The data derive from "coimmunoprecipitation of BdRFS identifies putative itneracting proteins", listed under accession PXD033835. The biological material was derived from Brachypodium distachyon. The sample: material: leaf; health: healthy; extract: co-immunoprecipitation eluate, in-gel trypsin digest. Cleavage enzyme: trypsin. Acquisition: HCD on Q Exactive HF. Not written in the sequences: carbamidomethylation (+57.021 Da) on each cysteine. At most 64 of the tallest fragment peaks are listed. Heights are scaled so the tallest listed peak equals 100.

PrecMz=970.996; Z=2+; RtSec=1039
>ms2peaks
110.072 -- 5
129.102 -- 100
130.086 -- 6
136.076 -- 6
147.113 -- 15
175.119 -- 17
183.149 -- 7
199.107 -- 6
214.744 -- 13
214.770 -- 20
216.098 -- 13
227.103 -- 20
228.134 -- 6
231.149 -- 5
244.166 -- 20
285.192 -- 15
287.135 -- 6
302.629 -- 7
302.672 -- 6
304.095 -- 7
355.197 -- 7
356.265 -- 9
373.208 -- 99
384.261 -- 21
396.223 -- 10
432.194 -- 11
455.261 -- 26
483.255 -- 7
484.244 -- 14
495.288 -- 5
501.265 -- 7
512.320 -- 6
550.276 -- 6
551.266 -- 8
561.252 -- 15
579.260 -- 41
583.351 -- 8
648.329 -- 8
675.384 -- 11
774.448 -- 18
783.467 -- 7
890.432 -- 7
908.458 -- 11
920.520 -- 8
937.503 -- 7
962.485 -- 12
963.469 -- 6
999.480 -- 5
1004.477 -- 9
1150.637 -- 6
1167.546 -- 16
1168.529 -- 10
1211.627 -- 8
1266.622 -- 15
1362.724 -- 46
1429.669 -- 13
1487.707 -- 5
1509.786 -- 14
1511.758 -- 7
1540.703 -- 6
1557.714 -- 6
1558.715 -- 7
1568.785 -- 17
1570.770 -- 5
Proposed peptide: KGVVQYVYNNQFQPEK, 99%
PTMs: none | Chemical formula: C89H133N23O26 | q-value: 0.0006 | From protein: thioredoxin-dependent peroxiredoxin (LOC100838766, A0A0Q3H912) | Taxon: Brachypodium distachyon | Residues the ladder does not order: K1-V3, N10-Q11, P14-E15
Assignments: {"129.102": "y1-H2O", "130.086": "y1-NH3", "136.076": "immonium Y", "147.113": "y1", "285.192": "b3", "355.197": "y3-H2O", "356.265": "a4", "373.208": "y3", "384.261": "b4", "483.255": "y4-H2O", "484.244": "y4-NH3", "495.288": "b5-NH3", "501.265": "y4", "512.320": "b5", "648.329": "y5", "675.384": "b6", "774.448": "b7", "890.432": "y7", "937.503": "b8", "962.485": "precursor-NH3^2", "1004.477": "y8", "1167.546": "y9", "1266.622": "y10", "1429.669": "y11", "1540.703": "y12-NH3", "1557.714": "y12", "1558.715": "y12+i", "1568.785": "b13"}